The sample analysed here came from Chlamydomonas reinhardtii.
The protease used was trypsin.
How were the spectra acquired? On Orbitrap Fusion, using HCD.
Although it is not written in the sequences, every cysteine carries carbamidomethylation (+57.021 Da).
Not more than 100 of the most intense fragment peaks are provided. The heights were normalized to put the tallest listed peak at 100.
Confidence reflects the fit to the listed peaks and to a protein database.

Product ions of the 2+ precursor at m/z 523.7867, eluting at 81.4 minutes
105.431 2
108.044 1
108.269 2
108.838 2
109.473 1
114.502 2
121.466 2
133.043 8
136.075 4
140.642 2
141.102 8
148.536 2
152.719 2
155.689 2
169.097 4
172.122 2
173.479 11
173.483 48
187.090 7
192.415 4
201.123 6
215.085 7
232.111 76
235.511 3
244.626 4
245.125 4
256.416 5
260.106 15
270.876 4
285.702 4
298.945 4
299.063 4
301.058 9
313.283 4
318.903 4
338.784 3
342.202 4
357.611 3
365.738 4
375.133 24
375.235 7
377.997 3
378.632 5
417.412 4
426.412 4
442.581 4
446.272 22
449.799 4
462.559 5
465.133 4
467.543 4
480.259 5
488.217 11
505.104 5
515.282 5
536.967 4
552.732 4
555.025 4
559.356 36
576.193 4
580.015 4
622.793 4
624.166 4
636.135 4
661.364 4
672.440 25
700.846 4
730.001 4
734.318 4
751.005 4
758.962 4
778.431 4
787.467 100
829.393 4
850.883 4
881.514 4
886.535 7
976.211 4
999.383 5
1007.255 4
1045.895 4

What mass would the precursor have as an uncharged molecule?
The value is 1045.559 Da, the product of (m/z − 1.00728) and 2.

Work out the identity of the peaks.
375.235 is y3 +ISR, 446.272 is y4 +A, 559.356 is y5 +L, 672.440 is y6 +I, 787.467 is y7 +D, 886.535 is y8 +V, 260.106 is b2 +CV, 375.133 is b3 +D, 488.217 is b4 +I, 245.125 is y2-NH3, 133.043 is a1, 232.111 is a2, 201.123 is IS internal, 342.202 is DIL internal

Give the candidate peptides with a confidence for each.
{"CVDILAISR": "almost certain"}

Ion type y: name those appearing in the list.
y3, y4, y5, y6, y7 and y8.